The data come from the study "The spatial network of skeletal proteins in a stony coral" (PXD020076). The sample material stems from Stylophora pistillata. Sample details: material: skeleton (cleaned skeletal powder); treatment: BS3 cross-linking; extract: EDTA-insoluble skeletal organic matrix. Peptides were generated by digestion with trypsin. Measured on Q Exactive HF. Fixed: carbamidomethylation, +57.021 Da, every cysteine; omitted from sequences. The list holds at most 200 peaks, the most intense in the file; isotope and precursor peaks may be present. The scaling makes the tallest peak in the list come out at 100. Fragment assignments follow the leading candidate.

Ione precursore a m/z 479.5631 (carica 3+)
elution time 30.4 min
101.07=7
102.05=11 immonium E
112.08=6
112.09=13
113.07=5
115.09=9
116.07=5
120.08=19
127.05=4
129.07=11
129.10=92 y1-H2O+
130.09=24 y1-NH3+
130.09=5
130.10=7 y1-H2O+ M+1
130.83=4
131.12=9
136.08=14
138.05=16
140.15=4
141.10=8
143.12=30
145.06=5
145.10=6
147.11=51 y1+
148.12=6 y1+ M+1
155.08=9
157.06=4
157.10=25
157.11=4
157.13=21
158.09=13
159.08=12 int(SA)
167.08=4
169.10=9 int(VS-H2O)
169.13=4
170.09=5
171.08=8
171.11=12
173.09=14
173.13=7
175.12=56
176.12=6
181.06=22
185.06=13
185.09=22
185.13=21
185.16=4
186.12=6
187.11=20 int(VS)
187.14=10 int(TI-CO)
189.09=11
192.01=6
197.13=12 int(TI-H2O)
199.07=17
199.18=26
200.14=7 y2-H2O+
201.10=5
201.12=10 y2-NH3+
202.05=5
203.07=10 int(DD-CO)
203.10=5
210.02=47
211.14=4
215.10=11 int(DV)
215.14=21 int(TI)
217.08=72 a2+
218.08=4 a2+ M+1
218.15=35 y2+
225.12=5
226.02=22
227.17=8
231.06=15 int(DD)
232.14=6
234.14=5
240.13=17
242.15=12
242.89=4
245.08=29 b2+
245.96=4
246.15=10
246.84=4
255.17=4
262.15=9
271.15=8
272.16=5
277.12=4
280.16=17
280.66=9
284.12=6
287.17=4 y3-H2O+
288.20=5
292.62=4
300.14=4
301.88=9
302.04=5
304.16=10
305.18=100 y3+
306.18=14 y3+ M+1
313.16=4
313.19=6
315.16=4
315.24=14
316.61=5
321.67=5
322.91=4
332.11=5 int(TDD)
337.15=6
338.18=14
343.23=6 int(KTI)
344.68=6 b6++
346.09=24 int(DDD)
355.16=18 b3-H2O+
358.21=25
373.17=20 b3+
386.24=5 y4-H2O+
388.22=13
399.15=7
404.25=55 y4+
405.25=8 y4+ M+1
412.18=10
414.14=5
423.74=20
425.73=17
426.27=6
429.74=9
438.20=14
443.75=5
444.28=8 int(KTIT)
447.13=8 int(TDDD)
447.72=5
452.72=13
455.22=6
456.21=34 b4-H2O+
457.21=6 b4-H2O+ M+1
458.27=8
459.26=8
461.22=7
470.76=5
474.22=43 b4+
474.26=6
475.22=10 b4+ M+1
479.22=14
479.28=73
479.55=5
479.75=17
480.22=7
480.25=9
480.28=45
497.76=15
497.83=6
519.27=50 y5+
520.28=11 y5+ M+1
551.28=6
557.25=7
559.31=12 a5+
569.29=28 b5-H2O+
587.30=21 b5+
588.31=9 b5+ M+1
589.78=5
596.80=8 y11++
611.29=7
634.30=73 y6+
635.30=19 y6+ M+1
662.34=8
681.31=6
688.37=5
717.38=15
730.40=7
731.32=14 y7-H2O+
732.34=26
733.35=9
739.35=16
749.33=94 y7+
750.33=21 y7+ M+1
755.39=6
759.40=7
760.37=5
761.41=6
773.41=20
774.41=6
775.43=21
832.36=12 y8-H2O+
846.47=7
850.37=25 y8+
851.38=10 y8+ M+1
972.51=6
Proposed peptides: {"DEKTITDDDVSAK": "99%"}
Modifications: none
Monoisotopic mass: 1435.6678 Da
Mass error: -0.3 ppm
Share of listed intensity explained: 47%
Bond coverage: 11 of 12
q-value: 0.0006
Order not shown by the fragments: D1-E2